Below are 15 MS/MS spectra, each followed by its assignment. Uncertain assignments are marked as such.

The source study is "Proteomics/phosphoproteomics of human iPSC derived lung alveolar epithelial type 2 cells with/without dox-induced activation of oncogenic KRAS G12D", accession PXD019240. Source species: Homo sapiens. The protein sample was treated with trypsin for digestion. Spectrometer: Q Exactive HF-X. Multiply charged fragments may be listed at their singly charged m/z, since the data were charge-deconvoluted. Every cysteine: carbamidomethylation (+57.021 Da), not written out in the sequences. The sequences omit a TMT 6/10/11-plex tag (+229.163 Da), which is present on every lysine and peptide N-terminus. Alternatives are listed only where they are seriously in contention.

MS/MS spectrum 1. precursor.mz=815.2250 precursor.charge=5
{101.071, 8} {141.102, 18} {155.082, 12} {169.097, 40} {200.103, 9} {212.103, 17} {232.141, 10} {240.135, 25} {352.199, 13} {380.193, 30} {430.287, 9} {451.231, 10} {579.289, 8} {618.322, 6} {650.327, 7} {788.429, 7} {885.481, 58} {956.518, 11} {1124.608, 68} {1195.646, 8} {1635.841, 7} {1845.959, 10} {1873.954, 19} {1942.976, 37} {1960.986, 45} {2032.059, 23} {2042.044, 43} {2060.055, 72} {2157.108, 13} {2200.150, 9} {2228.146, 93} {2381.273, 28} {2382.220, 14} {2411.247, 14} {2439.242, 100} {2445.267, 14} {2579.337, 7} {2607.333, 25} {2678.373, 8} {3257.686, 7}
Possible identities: {"SLPQGHFQERPETHSVPAPGGPAAQAAPAAPGLSLGEGR": "90%"}
Order not shown by the fragments: S1-L2, P3-Q8, E9-E12, T13-H14, P19-G20, P22-A23, Q25-A26, A27-A29, G32-L33, S34-E37, G38-R39
Labelled peaks: imm. Q 101.071; internal PA-CO 141.102; internal PG 155.082; internal PA 169.097; internal AQ 200.103; internal PGG 212.103; y2 232.141; internal PAA 240.135; internal PAPGG 380.193; b2 430.287; internal PGGPAA 451.231; y6 618.322; y8 788.429; y9 885.481; y10 956.518; b8 1124.608; y13 1195.646; b12 1635.841; a14 1845.959; b14 1873.954; b15-H2O 1942.976; b15 1960.986; a16 2032.059; b16-H2O 2042.044; b16 2060.055; b17 2157.108; a18 2200.150; b18 2228.146; b20 2382.220; a21 2411.247; b21 2439.242; a23 2579.337; b23 2607.333; b24 2678.373

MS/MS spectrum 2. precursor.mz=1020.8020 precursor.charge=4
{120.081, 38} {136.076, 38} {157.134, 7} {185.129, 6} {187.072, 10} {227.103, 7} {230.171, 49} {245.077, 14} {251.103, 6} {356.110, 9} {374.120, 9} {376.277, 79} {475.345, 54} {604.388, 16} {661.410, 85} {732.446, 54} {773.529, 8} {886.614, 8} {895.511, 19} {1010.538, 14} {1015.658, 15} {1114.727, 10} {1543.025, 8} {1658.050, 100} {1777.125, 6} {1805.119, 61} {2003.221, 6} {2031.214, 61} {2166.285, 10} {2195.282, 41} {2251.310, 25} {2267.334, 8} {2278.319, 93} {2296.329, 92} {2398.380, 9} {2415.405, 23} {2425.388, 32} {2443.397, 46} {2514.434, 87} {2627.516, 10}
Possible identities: {"SKVLEVAKDFPEYTFAIADEEDYAGEVK": "99%"}
Order not shown by the fragments: S1-V3, A7-K8, P11-E12, Y13-E21
Labelled peaks: imm. F 120.081; imm. Y 136.076; internal AI-CO 157.134; internal AI 185.129; internal AD 187.072; internal PE 227.103; whole tag 230.171; internal DE 245.077; internal DEE-H2O 356.110; internal DEE 374.120; y1 376.277; y2 475.345; y3 604.388; y4 661.410; y5 732.446; b3 773.529; b4 886.614; y6 895.511; y7 1010.538; b5 1015.658; b6 1114.727; b8 1543.025; b9 1658.050; a10 1777.125; b10 1805.119; a12 2003.221; b12 2031.214; b14-NH3 2278.319; b15-NH3 2425.388

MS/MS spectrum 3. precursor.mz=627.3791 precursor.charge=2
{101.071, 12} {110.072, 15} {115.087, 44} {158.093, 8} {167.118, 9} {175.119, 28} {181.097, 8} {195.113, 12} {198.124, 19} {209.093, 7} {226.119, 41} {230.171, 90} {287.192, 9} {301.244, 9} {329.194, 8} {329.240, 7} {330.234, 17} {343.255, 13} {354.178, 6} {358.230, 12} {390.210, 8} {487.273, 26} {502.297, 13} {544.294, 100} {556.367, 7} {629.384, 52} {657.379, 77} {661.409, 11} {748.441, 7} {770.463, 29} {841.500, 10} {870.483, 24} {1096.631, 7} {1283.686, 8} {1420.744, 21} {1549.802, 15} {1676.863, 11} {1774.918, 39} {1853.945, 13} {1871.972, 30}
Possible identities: {"LYSPTSK": "65%"}
Labelled peaks: whole tag 230.171; b1 343.255; y4 661.409; y5 748.441

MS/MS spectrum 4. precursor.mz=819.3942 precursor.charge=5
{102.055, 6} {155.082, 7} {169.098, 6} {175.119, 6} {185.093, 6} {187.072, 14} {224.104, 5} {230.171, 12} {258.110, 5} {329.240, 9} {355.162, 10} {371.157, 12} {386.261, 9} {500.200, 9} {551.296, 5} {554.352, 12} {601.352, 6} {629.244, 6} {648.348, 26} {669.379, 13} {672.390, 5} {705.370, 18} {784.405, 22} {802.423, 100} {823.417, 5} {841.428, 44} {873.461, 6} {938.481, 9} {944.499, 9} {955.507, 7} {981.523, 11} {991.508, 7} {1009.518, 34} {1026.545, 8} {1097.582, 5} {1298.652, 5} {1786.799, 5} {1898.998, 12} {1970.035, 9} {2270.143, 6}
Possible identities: {"VGPADDGPAPSGEEEGEGGGEAGGKEPAADAAPGPSAAFR": "90%"}
Order not shown by the fragments: P3-A4, P10-E17, G18-E21, G23-E26, P27-D30, S36-F39
Labelled peaks: imm. E 102.055; internal GP 155.082; internal PA 169.098; y1 175.119; internal PS 185.093; internal AD 187.072; whole tag 230.171; internal GEA 258.110; b1 329.240; internal PAAD 355.162; internal PSGE 371.157; b2 386.261; internal PSGEE 500.200; y5 551.296; b4 554.352; internal GGKE 601.352; internal PSGEEE 629.244; y6 648.348; b5 669.379; y7 705.370; b6 784.405; y8 802.423; b7-H2O 823.417; b7 841.428; y9 873.461; b8 938.481; y10 944.499; a9 981.523; b9-H2O 991.508; b9 1009.518; y14 1298.652; y18 1898.998; y19 1970.035; y23 2270.143

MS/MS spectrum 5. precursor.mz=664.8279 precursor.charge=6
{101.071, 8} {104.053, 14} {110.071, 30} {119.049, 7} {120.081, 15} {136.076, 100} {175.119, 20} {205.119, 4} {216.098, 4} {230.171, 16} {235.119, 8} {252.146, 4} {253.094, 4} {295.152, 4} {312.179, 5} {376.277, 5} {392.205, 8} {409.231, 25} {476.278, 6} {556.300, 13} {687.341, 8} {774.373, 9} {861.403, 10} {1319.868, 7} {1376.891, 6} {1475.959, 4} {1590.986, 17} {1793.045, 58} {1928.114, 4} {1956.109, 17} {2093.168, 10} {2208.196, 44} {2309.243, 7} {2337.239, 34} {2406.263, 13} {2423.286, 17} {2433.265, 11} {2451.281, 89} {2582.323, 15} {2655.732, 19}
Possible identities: {"KKFVEGVDSDYHDENMYYSQSSMFPHR": "99%"}
Order not shown by the fragments: K1-E5, S9-D10, Y17-Q20
Labelled peaks: imm. Q 101.071; imm. M 104.053; imm. H 110.071; imm. F 120.081; imm. Y 136.076; y1 175.119; y3++ 205.119; internal SQ 216.098; whole tag 230.171; internal PH 235.119; internal HD 253.094; y2-NH3 295.152; y2 312.179; y3-NH3 392.205; y3 409.231; y4 556.300; y5 687.341; y6 774.373; y7 861.403; b5 1319.868; b6 1376.891; b7 1475.959; b8 1590.986; b10 1793.045; a11 1928.114; b11 1956.109; b12 2093.168; b13 2208.196; a14 2309.243; b14 2337.239; a15 2423.286; b15-H2O 2433.265; b15 2451.281; b16 2582.323

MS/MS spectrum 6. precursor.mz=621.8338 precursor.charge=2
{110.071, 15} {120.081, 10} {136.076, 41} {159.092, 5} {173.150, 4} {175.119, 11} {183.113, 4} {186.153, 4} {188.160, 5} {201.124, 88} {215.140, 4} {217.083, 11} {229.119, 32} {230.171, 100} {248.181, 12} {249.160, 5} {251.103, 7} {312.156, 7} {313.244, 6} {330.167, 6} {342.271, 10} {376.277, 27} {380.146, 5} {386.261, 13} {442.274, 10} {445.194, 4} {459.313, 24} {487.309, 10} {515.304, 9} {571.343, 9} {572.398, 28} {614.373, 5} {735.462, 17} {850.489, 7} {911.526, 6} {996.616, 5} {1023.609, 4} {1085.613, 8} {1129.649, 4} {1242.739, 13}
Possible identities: no reliable match

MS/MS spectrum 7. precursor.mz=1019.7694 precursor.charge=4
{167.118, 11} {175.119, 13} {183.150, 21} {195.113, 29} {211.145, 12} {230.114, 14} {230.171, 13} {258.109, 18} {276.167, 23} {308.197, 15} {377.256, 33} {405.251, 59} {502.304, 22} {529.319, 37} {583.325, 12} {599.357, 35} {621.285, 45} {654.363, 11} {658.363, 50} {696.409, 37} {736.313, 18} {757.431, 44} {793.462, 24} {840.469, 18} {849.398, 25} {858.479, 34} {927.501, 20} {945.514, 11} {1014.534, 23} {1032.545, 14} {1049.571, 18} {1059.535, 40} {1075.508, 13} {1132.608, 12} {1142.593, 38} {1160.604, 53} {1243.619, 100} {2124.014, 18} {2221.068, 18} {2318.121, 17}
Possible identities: {"ALDEVTSSQPPPLPPPPPPAQETQEPSPILDSEETR": "90%"}
Order not shown by the fragments: A1-D3, P10-P15, P18-E25, P26-S27, P28-I29, S32-E34
Labelled peaks: internal PP-CO 167.118; y1 175.119; internal PL-CO 183.150; internal PP 195.113; internal PL 211.145; internal TQ 230.114; whole tag 230.171; internal QE 258.109; y2 276.167; internal PPL 308.197; internal PPPL 405.251; internal PPPLP 502.304; b3 529.319; internal PPPPPP 583.325; internal PPPLPP 599.357; y5 621.285; b4 658.363; y6 736.313; b5 757.431; b6-H2O 840.469; y7 849.398; b6 858.479; b7-H2O 927.501; b7 945.514; b8-H2O 1014.534; b8 1032.545; y9 1059.535; a9 1132.608; b9-H2O 1142.593; b9 1160.604; y11 1243.619; y19 2124.014; y20 2221.068; y21 2318.121

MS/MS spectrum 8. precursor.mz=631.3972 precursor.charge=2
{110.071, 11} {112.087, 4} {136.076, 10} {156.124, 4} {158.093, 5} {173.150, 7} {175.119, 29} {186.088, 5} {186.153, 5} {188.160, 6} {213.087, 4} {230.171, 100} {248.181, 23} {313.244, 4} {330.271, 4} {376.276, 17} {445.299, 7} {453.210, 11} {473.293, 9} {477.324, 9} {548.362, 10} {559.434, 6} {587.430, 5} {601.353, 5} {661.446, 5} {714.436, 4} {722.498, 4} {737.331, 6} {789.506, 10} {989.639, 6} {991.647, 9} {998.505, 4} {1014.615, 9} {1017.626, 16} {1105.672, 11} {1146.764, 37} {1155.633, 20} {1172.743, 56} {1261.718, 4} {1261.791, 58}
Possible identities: no confident match

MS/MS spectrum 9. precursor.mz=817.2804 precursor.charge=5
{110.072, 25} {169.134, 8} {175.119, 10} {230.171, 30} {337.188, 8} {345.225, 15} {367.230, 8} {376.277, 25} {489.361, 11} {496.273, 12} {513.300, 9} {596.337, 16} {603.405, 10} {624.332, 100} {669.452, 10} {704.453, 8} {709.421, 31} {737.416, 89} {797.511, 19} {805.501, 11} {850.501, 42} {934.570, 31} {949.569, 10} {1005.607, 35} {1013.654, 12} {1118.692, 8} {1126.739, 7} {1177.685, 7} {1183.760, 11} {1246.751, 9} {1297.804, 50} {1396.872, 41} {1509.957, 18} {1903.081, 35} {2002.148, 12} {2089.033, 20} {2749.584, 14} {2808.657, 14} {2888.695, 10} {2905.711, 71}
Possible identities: {"HEQILVLDPPTDLKFKGPFTDVVTTNLK": "90%"}
Order not shown by the fragments: L7-D8, P10-V23
Labelled peaks: imm. H 110.072; whole tag 230.171; b1 367.230; y1 376.277; y2 489.361; b2 496.273; a3 596.337; y3 603.405; b3 624.332; y4 704.453; a4 709.421; b4 737.416; y5 805.501; b5 850.501; b6 949.569; b8 1177.685; y19 2808.657; y20-NH3 2888.695; y20 2905.711

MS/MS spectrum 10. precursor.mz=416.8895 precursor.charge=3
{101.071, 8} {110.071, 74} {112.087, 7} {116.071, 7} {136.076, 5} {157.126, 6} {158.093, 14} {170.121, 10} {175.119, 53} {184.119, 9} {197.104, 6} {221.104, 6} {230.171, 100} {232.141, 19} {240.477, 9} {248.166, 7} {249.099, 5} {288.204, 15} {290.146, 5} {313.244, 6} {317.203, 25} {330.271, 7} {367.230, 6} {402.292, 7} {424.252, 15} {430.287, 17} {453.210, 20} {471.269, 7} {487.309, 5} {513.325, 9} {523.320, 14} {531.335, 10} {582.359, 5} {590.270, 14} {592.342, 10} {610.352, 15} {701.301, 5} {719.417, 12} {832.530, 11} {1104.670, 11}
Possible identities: {"SLTQHYDR": "98%"}
Order not shown by the fragments: none
Labelled peaks: imm. Q 101.071; imm. H 110.071; imm. R-NH3 112.087; imm. Y 136.076; y1-NH3 158.093; y1 175.119; whole tag 230.171; y2 290.146; b1 317.203; a2 402.292; b2 430.287; y3 453.210; b3-H2O 513.325; b3 531.335; y4 590.270; y5-NH3 701.301

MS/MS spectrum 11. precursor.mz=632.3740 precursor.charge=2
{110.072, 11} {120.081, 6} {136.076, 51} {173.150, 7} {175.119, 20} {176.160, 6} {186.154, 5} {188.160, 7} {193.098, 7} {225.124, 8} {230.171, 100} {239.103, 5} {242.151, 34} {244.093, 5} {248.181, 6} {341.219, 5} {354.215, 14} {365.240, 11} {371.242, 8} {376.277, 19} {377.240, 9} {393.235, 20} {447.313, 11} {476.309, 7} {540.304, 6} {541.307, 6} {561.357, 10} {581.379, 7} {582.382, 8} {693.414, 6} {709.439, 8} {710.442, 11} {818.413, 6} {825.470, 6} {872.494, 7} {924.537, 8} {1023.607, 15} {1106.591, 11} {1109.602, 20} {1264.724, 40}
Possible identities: unknown

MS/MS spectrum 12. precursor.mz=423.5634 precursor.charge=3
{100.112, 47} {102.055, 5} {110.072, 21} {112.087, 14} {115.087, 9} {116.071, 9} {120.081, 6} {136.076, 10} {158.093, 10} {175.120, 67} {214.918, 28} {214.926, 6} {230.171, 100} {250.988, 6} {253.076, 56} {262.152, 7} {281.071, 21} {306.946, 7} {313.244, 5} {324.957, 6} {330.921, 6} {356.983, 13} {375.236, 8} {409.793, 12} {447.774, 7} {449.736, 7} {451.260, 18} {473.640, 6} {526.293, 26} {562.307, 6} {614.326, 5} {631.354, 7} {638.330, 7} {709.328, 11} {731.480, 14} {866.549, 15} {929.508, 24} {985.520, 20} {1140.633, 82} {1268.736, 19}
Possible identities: none found

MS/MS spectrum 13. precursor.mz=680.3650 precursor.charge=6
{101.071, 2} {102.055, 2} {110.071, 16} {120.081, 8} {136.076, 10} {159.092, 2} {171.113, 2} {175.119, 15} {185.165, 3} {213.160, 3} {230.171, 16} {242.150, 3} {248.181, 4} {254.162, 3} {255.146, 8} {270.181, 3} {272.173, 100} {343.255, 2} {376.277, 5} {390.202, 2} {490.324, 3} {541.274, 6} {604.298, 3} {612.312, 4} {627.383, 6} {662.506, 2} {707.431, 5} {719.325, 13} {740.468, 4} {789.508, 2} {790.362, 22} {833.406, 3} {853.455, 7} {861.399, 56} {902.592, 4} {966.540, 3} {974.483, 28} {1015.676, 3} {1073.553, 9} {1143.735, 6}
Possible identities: {"KMALIQMGSVEEAVQALIDLHNHDLGENHHLR": "60%"}
Labelled peaks: imm. Q 101.071; imm. E 102.055; imm. H 110.071; y1 175.119; whole tag 230.171; b3 789.508; b4 902.592; b5 1015.676; b6 1143.735

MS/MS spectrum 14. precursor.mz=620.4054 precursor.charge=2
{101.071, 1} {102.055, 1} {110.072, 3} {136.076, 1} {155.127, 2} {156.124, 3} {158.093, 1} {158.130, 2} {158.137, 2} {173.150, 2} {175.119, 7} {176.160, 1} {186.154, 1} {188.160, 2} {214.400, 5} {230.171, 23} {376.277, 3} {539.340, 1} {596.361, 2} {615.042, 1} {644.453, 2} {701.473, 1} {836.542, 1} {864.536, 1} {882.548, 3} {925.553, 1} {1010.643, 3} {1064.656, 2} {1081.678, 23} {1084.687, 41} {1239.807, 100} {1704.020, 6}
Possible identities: no reliable match

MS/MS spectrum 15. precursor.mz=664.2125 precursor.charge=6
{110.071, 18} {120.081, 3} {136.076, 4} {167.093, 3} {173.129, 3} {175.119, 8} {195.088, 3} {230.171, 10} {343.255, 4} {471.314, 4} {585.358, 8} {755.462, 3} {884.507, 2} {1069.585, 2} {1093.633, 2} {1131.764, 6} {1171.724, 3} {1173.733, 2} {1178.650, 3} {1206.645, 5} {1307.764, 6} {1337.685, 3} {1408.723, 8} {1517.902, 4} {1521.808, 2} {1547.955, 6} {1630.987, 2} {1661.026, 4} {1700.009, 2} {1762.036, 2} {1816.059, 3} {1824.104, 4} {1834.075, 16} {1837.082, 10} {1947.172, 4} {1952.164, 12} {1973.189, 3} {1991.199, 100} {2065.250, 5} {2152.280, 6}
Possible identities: {"IQNIGEQGHMALLGHSLGAYISTLDKEKLR": "99%"}
Order not shown by the fragments: I4-G5, Q7-G8, L13-H15, G18-A19, S22-D25, K26-L29
Labelled peaks: imm. H 110.071; imm. Y 136.076; y1 175.119; whole tag 230.171; b1 343.255; b2 471.314; b3 585.358; b5 755.462; b6 884.507; b8 1069.585; y5 1131.764; a9 1178.650; b9 1206.645; b10 1337.685; b11 1408.723; b12 1521.808; y9 1547.955; y10 1661.026; y11 1824.104; y13 1952.164; y14 2065.250; y15 2152.280